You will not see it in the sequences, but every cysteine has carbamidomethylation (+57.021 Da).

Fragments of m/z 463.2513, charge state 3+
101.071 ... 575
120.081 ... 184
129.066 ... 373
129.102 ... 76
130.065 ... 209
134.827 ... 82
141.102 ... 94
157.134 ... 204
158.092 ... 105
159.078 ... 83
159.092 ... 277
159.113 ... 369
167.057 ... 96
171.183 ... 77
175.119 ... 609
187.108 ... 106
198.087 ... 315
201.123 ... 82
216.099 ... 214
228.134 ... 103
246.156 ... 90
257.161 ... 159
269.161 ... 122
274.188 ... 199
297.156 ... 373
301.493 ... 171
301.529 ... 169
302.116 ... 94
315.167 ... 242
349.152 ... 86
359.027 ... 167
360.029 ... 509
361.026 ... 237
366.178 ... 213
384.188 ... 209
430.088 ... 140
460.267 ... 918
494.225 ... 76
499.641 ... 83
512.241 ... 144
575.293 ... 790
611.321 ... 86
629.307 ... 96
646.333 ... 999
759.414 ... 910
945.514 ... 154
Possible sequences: {"GASVQSVLADWVR": 0.99}
PTMs: none
Theoretical neutral mass: 1386.7256 Da
Matched intensity: 71%
Backbone bonds with an ion: 10 of 12
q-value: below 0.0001
Organism: Streptomyces peucetius
Residues whose order the peaks leave open: G1-A2, S6-V7
Ion assignments: 175.119 [y1], 274.188 [y2], 460.267 [y3], 575.293 [y4], 646.333 [y5], 759.414 [y6], 945.514 [y8], 129.066 [b2], 216.099 [b3], 315.167 [b4], 158.092 [y1-NH3], 257.161 [y2-NH3], 629.307 [y5-NH3], 198.087 [b3-H2O], 297.156 [b4-H2O], 512.241 [b6-H2O], 611.321 [b7-H2O], 101.071 [a2], 159.078 [int(AS)], 159.113 [int(SV-CO)], 187.108 [int(SV)], 228.134 [int(VQ)], 302.116 [int(DW)], 159.092 [immonium W]

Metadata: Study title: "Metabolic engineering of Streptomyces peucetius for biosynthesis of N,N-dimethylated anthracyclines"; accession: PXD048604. The sample was obtained from Streptomyces peucetius subsp. caesius. The proteins underwent trypsin digestion. Acquired on Q Exactive HF with HCD.